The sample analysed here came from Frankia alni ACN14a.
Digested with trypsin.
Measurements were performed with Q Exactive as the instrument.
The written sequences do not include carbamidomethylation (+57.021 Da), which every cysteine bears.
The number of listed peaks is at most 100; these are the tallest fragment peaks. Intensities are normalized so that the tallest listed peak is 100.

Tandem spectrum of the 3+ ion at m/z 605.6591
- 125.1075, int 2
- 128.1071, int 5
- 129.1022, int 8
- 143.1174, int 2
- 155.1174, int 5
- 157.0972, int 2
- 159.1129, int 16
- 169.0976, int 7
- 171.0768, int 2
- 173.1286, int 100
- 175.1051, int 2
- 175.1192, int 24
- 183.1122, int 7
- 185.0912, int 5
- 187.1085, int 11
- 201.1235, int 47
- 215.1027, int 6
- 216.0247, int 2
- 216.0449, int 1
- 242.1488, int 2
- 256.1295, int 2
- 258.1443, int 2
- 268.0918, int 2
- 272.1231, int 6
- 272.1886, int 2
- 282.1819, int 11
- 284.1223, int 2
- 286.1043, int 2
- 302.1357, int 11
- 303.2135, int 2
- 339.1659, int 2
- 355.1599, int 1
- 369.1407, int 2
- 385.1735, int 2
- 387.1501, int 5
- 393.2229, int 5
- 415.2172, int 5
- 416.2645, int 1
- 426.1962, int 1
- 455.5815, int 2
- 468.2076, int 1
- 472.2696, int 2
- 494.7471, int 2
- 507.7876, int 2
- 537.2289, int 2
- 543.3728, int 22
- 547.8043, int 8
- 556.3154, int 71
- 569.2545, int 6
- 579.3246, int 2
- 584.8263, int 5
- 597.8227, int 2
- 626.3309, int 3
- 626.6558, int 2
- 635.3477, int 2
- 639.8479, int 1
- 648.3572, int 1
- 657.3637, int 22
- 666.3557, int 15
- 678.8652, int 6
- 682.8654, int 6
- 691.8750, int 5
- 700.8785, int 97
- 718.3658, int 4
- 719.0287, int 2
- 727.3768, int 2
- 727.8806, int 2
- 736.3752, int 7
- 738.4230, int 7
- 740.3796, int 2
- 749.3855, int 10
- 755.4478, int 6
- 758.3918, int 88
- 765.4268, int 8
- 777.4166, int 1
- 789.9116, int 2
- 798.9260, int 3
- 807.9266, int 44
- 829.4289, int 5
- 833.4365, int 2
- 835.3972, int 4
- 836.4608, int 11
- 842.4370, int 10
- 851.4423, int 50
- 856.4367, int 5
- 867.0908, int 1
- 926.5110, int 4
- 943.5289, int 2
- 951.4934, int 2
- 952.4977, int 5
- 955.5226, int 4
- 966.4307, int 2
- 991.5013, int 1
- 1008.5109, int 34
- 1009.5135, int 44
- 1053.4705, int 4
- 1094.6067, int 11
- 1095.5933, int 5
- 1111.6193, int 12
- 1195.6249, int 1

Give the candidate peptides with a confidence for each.
LSVDSTTPASTPDVLRR, very high

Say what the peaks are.
internal SV-CO at 159.1129 | internal PA at 169.0976 | a2 at 173.1286 | y1 at 175.1192 | b2-H2O at 183.1122 | internal SV at 187.1085 | b2 at 201.1235 | internal VD at 215.1027 | internal PAS at 256.1295 | y4 2+ at 272.1886 | b3-H2O at 282.1819 | internal SVD-H2O at 284.1223 | internal SVD at 302.1357 | b4 at 415.2172 | y8 2+ at 472.2696 | y9 2+ at 507.7876 | y4 at 543.3728 | y10-NH3 2+ at 547.8043 | y10 2+ at 556.3154 | internal PASTPD at 569.2545 | y12-H2O 2+ at 648.3572 | y12 2+ at 657.3637 | y13-H2O 2+ at 691.8750 | y13 2+ at 700.8785 | y6-NH3 at 738.4230 | y14-H2O 2+ at 749.3855 | y6 at 755.4478 | y14 2+ at 758.3918 | y15-H2O 2+ at 798.9260 | y15 2+ at 807.9266 | y16-H2O 2+ at 842.4370 | y16 2+ at 851.4423 | y8-NH3 at 926.5110 | y8 at 943.5289 | y10 at 1111.6193
Likely also present: TVGDAVSYIQR (2+), giving b3 at 258.1443 | y3 at 416.2645 | y4 at 579.3246 | y5 at 666.3557 | y6 at 765.4268 | y7 at 836.4608 | y8 at 951.4934 | y9 at 1008.5109